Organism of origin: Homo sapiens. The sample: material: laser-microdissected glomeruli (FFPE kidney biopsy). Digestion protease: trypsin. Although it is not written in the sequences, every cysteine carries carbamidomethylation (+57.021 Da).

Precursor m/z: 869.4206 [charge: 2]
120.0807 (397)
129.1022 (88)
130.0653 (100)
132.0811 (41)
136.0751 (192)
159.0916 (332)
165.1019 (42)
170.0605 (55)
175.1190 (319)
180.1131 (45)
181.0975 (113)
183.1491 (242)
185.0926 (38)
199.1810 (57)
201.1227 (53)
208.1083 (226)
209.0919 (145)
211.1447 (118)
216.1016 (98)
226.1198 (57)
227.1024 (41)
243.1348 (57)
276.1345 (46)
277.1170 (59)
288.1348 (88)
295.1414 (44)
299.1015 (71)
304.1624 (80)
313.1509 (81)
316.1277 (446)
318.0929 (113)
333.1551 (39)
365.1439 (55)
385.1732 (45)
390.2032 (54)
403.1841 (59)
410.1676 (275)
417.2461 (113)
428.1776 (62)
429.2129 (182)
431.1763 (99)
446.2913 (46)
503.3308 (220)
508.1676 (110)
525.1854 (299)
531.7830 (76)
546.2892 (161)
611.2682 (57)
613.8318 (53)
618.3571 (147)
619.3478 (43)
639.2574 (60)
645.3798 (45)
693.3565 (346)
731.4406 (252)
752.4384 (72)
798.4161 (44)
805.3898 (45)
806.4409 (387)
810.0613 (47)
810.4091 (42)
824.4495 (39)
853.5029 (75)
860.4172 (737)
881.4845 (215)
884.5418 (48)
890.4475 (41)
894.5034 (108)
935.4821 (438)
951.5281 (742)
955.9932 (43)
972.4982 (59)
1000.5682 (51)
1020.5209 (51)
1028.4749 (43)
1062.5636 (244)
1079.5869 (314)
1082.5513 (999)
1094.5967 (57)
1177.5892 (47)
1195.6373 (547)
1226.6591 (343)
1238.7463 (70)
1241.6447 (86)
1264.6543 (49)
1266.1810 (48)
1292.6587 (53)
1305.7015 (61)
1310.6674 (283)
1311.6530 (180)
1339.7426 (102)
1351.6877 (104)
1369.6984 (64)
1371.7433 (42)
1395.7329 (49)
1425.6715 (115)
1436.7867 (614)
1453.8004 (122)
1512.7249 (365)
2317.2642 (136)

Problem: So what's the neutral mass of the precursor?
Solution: The value is 1736.827 Da, the product of (m/z − 1.00728) and 2.

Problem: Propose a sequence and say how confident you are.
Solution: QPSN[Deamidated]DLFEIFEIER 99%

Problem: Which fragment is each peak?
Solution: y1 175.1190, y2 304.1624, y3 417.2461, y4 546.2892, y5 693.3565, y6 806.4409, y7 935.4821, y8 1082.5513, y9 1195.6373, y10 1310.6674, y12 1512.7249, y13^2 805.3898, b2 226.1198, b3 313.1509, b4 428.1776, y10-H2O 1292.6587, b2-H2O 208.1083, b2-NH3 209.0919, b3-H2O 295.1414, b4-H2O 410.1676, b6-NH3 639.2574, parent-H2O^2 860.4172, internal PS 185.0926, internal EI 243.1348, internal FE 277.1170, internal SN[Deamidated]D 318.0929, internal LFE 390.2032, internal SN[Deamidated]DL 431.1763, imm. F 120.0807

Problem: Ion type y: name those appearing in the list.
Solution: y1, y2, y3, y4, y5, y6, y7, y8, y9, y10, y12 and y13.

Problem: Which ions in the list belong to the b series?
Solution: b2, b3 and b4.